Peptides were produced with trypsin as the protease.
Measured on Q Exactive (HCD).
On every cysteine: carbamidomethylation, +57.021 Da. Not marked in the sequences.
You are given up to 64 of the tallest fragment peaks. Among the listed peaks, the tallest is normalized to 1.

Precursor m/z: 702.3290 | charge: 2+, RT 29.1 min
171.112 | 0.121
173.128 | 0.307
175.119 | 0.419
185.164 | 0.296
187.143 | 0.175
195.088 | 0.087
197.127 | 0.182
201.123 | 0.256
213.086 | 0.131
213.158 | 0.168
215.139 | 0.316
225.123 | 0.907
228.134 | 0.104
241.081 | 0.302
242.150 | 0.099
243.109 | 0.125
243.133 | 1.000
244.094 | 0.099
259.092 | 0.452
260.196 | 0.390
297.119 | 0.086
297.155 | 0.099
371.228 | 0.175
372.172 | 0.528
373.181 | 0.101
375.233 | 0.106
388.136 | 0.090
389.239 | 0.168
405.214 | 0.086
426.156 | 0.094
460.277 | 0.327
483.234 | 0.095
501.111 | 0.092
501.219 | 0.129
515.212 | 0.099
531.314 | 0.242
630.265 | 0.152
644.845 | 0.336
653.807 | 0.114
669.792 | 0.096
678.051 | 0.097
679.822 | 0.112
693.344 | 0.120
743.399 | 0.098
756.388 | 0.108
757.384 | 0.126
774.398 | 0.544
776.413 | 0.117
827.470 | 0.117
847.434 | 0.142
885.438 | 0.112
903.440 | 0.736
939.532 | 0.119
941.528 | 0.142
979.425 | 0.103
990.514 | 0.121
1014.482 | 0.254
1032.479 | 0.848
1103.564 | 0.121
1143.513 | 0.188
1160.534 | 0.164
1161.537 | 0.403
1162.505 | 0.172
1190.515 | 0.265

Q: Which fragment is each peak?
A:
- 215.139: a2
- 225.123: b2-18
- 241.081: internal EE-18
- 243.133: b2
- 244.094: internal EN
- 259.092: internal EE
- 260.196: y2
- 371.228: y3-18
- 372.172: b3
- 388.136: internal EEE
- 389.239: y3
- 460.277: y4
- 501.219: b4
- 531.314: y5
- 630.265: b5
- 756.388: y7-18
- 774.398: y7
- 885.438: y8-18
- 903.440: y8
- 1014.482: y9-18
- 1032.479: y9
- 1143.513: y10-18

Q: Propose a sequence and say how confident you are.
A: [Acetyl]-SLEEEENAAELK (confidence 99%)

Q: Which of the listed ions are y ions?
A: y2, y3, y4, y5, y7, y8 and y9.

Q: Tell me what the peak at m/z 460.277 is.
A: m/z 460.277 is assigned as y4, that is, the last 4 residues (AELK), charge 1+.

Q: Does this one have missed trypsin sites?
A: No missed sites.